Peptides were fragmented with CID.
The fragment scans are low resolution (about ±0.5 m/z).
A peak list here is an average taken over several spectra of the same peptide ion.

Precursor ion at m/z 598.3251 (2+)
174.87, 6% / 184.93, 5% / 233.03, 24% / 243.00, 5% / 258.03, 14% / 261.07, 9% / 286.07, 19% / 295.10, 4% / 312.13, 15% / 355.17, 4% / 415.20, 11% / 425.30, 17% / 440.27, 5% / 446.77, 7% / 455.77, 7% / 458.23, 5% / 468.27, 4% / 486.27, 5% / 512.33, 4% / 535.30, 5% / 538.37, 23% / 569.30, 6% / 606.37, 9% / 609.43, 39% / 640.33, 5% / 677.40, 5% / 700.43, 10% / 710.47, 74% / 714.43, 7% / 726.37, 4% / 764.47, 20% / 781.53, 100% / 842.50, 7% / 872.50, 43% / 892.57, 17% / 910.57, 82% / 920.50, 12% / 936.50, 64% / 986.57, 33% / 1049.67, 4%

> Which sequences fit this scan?
1. DGLEATALLHR	0.99

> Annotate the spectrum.
258.03 a3, 286.07 b3, 295.10 y2-17, 312.13 y2, 415.20 b4, 425.30 y3, 446.77 y8-18^2, 455.77 y8^2, 458.23 a5, 468.27 b5-18, 486.27 b5, 512.33 y9^2, 538.37 y4, 569.30 b6-18, 609.43 y5, 640.33 b7-18, 710.47 y6, 764.47 y7-17, 781.53 y7, 892.57 y8-18, 910.57 y8

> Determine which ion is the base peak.
For m/z 781.53, the assignment is y7: the last 7 residues (ATALLHR), charge 1+.

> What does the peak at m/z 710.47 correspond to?
The ion at m/z 710.47 is y6, corresponding to the last 6 residues (TALLHR), charge 1+.

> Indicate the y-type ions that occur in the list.
y2, y3, y4, y5, y6, y7, y8 and y9.